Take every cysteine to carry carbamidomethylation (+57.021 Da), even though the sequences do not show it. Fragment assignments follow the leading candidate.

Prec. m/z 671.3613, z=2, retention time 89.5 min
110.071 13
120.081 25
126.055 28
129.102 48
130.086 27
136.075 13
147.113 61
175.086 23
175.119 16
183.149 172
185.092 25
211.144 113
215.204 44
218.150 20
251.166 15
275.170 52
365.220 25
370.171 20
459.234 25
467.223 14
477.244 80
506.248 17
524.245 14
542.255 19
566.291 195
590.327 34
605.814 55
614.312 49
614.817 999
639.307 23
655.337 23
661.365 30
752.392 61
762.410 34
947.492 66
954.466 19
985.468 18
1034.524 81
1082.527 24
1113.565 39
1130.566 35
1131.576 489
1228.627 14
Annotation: 129.102 [y1-H2O]; 130.086 [y1-NH3]; 147.113 [y1]; 183.149 [a2]; 185.092 [int PS]; 211.144 [b2]; 218.150 [y2]; 275.170 [y3]; 370.171 [int PSGQ]; 459.234 [y4-H2O]; 467.223 [int PPSGQ]; 477.244 [y4]; 542.255 [int PSGQTA]; 566.291 [y11 2+]; 590.327 [y5]; 605.814 [y12-H2O 2+]; 614.817 [y12 2+]; 661.365 [y6]; 752.392 [b8]; 762.410 [y7]; 947.492 [y9]; 1034.524 [y10]; 1113.565 [y11-H2O]; 1131.576 [y11]; 1228.627 [y12]
Likeliest peptide: IPPSGQTAIW(+15.99)GAK (90%)
Molecular formula: C61H96N16O18
Monoisotopic mass: 1340.7089 Da
Explained intensity: 87%
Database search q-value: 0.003
Residues whose order the peaks leave open: G5-Q6

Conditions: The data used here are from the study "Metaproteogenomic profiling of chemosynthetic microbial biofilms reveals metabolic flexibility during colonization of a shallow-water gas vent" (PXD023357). Sample conditions: organism: microbial mat metagenome (Epsilon- and Gammaproteobacteria); material: filamentous microbial biofilm; setting: shallow-water marine gas vent, about 3 m depth; extract: total protein, Laemmli buffer and urea, in-gel trypsin digest; method: label-free nanoLC-MS/MS, C18, Q Exactive HF, data-dependent acquisition. Digestion was done with trypsin.